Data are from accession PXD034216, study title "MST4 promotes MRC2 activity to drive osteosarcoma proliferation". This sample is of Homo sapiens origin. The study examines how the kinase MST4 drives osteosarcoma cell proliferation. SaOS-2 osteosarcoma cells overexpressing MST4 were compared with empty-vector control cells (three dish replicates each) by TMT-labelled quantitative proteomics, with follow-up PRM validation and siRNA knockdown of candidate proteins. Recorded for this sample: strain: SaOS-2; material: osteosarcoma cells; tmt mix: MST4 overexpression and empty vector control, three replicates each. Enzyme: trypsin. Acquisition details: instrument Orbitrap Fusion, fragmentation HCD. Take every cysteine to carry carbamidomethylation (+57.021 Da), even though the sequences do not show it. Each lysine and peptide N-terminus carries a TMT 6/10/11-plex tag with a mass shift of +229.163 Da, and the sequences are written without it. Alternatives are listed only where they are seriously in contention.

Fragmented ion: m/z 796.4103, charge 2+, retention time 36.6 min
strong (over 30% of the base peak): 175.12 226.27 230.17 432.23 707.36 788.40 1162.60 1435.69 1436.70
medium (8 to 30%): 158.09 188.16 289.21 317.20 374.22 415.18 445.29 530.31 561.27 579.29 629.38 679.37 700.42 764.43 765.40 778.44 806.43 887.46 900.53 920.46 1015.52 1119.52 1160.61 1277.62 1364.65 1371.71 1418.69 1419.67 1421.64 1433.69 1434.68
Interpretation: SGVGVAVTMEPCR - 99%
Mods: only the fixed ones
Matched intensity: 35%
Bond coverage: 9 of 12
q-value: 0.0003
From protein: Kelch-like ECH-associated protein 1 (KEAP1, Q14145)
Order not shown by the fragments: V7-T8, M9-E10, P11-C12
Interpreted peaks: 175.12 = y1, 1119.52 = y10, 317.20 = b1, 374.22 = b2, 530.31 = b4, 629.38 = b5, 700.42 = b6, 900.53 = b8, 1160.61 = b10, 158.09 = y1-NH3, 415.18 = y3-NH3, 289.21 = a1, 445.29 = a3, 230.17 = tag ion